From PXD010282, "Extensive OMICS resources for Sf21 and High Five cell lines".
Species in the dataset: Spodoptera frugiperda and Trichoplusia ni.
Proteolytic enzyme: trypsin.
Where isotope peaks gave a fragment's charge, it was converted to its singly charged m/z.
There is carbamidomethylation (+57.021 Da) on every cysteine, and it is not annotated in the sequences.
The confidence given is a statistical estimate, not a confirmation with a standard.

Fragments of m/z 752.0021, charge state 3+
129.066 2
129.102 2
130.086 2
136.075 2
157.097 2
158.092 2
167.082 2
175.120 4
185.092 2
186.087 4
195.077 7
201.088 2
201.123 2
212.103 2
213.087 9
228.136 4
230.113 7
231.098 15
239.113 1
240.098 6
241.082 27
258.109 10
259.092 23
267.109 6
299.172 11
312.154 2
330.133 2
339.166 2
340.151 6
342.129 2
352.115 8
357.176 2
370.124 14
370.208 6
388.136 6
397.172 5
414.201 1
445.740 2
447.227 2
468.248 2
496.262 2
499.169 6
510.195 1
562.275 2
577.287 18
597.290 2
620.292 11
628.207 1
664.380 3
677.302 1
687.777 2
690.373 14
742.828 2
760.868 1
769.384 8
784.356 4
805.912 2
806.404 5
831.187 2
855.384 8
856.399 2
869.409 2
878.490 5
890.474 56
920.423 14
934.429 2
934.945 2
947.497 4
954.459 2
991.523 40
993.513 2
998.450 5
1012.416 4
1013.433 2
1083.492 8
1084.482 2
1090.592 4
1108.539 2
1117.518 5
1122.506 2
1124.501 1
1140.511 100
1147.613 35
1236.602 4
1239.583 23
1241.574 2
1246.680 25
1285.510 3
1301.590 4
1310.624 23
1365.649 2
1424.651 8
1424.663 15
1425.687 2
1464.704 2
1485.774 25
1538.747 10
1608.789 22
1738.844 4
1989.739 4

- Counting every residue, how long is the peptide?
  Number of residues: 20.

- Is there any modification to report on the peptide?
  No, none.

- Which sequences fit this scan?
  EEEEEALNAVGYDDIGGCRK 99%

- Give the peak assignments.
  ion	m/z
y1-H2O	129.10
y1-NH3	130.09
Imm-Y	136.08
internal VG	157.10
internal NA-CO	158.09
internal NA	186.09
internal EA	201.09
internal LN	228.14
a2	231.10
b2-H2O	241.08
b2	259.09
internal ALN	299.17
b3-H2O	370.12
internal ALNA	370.21
b3	388.14
b4-H2O	499.17
y5	577.29
y11^2	620.29
b5-H2O	628.21
y6	690.37
y14-NH3^2	760.87
y14^2	769.38
y16^2	869.41
y8	920.42
y18^2	998.45
y9	1083.49
y10-H2O	1122.51
y10	1140.51
y11	1239.58
y12	1310.62
y13	1424.66
y15	1608.79

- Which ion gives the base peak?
  m/z 1140.511 is identified as y10, representing the last 10 residues (GYDDIGGCRK), charge 1+.

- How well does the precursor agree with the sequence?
  Using the theoretical m/z of 752.0025, one obtains an error of -0.5 ppm.